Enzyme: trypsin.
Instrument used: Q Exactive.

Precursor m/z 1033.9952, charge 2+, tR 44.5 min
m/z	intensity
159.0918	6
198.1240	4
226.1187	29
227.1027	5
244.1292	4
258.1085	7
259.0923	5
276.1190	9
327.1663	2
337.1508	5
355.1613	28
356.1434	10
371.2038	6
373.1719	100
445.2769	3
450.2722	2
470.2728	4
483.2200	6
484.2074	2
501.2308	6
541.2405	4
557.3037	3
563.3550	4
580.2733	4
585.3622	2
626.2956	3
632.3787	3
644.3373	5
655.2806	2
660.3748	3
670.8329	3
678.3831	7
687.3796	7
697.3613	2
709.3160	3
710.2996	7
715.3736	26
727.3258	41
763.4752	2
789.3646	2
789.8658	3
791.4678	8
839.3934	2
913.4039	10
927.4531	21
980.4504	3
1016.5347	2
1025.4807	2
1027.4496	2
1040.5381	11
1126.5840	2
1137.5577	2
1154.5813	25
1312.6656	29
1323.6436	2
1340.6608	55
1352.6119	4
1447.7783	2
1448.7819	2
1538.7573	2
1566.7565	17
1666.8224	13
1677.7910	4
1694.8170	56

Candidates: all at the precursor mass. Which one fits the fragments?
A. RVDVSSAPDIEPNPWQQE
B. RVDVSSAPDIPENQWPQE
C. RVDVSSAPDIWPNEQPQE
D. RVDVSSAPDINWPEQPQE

D; RVDVSSAPDINWPEQPQE.

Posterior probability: 0.99
Assignments:
  373.17 y(3)
  1694.82 b(15)
  1340.66 b(12)
  727.33 y(6)
  226.12 int QP
  1312.67 a(12)
  355.16 y(3)-H2O
  715.37 b(7)
  1154.58 b(11)
  927.45 b(9)
  1566.76 b(14)
  1666.82 a(15)
  1040.54 b(10)
  913.40 y(7)
  356.14 y(3)-NH3
  276.12 y(2)
  258.11 y(2)-H2O
  710.30 y(6)-NH3
  687.38 a(7)
  159.09 W immonium
  483.22 y(4)-H2O
  501.23 y(4)
  371.20 b(3)
  644.34 b(6)
  259.09 y(2)-NH3
  227.10 int PE
  1677.79 b(15)-NH3
  580.27 int PEQPQ
  198.12 int QP-CO
  541.24 int WPEQ
  1352.61 y(11)
  470.27 b(4)
  670.83 b(12)++
  709.32 y(6)-H2O
  626.30 int PDINW
  557.30 b(5)
  484.21 y(4)-NH3
  1323.64 b(12)-NH3
  1538.76 a(14)
  1126.58 a(11)
  697.36 b(7)-H2O
  1025.48 p-NH3++
  839.39 b(15)-NH3++
  1027.45 y(8)
  1137.56 b(11)-NH3